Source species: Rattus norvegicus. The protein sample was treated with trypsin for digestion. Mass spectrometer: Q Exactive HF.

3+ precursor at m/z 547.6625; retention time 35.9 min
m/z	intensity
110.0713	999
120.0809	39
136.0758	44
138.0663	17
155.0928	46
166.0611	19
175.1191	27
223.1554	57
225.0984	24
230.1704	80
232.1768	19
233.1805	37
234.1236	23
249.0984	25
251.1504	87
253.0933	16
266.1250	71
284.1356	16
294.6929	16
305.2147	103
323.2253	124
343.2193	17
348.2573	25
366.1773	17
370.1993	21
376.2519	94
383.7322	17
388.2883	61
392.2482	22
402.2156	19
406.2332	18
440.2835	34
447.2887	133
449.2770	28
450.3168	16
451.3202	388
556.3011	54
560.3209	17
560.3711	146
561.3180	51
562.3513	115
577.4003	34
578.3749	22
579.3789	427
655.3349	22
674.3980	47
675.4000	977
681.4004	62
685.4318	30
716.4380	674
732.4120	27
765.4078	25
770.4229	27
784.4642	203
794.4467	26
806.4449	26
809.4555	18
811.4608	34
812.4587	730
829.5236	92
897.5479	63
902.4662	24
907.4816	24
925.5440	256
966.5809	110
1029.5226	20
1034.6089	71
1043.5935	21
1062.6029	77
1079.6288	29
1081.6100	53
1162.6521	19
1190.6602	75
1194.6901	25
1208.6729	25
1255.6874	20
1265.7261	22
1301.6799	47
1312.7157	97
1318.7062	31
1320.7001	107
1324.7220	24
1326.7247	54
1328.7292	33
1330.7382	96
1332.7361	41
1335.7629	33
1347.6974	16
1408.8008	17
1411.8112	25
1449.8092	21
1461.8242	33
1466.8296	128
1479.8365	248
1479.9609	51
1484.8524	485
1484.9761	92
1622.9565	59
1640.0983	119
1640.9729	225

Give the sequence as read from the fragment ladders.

The neutral mass is 1639.966 Da for the 3+ precursor at m/z 547.6625.

y ladder (C-terminus first), start = water + proton (19.018):
y1 451.3202: +432.3024 = K(+304.21)
y2 579.3789: +128.0587 = Q
y3 716.4380: +137.0591 = H
y4 829.5236: +113.0856 = L/I
y5 966.5809: +137.0573 = H
y6 1081.6100: +115.0291 = D
y7 1194.6901: +113.0801 = L/I
y8 1265.7261: +71.0360 = A
Gap from the last y ion to MH+: 375.25 = A with the terminal +304.21

b ions read from the N-terminal end; the starting point is a proton (1.007):
b1 376.2519: +375.2446 = A with the terminal +304.21
b2 447.2887: +71.0368 = A
b3 560.3711: +113.0824 = L/I
b4 675.4000: +115.0289 = D
b5 812.4587: +137.0587 = H
b6 925.5440: +113.0853 = L/I
b7 1062.6029: +137.0589 = H
b8 1190.6602: +128.0573 = Q
How far from the last b ion to MH+ minus water? 432.30 = K(+304.21)

The peptide that matches is (tmtpro)-AAIDHLHQK(tmtpro), with a calculated mass of 1639.966 Da. These steps cannot tell L from I.

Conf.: 99%
Annotation:
451.3202	y1
579.3789	y2
716.4380	y3
829.5236	y4
966.5809	y5
1081.6100	y6
1194.6901	y7
1265.7261	y8
376.2519	b1
447.2887	b2
560.3711	b3
675.4000	b4
812.4587	b5
925.5440	b6
1062.6029	b7
1190.6602	b8
562.3513	y2-NH3
794.4467	b5-H2O
348.2573	a1
784.4642	a5
897.5479	a6
1034.6089	a7
1640.9729	prec
223.1554	internal HL-CO
225.0984	internal DH-CO
251.1504	internal HL
253.0933	internal DH
266.1250	internal HQ
366.1773	internal IDH
110.0713	imm. H
305.2147	intact tag